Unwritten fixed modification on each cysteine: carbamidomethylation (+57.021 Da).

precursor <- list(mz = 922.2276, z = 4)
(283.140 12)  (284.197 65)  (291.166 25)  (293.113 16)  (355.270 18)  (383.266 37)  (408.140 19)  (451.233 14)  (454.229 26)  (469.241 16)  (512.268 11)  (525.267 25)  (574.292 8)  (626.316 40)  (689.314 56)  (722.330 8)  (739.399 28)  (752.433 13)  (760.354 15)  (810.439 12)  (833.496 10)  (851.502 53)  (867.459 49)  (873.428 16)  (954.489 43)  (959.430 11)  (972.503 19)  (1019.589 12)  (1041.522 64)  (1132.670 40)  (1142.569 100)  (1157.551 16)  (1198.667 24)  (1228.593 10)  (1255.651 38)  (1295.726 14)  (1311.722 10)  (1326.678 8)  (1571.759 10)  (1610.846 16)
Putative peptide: VAIVPNASVPALYEDALVYETGSAITSSGALTAYSGK
Probability correct: 99%
Alternative assignments: none found
PTMs: none
Mass error: +1.0 ppm
Matched intensity: 82%
Cleavages seen: 19 of 36
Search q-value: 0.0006
Fragment annotation: 1142.569 is y12, 284.197 is b3, 1041.522 is y11, 689.314 is internal PALYED, 851.502 is b9, 867.459 is y9, 954.489 is y10, 1132.670 is b12, 626.316 is y6, 1255.651 is y13, 383.266 is b4, 739.399 is y7, 454.229 is y4, 525.267 is y5, 291.166 is y3, 408.140 is internal YED, 355.270 is a4, 469.241 is internal PNASV, 1610.846 is b16, 293.113 is internal YE, 1295.726 is b13, 752.433 is b8, 283.140 is internal PNA, 1019.589 is b11, 810.439 is y8, 833.496 is b9-18

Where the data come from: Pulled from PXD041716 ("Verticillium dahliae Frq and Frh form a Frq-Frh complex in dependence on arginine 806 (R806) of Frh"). Species of origin: Verticillium dahliae JR2. Sample details: strain: JR2; material: mycelium; medium: simulated xylem medium; time: 2 days; extract: GFP pull-down eluate. Cleavage enzyme: trypsin. Mass spectrometer used: Q Exactive HF. Note that fragments of known charge are reported as if singly charged.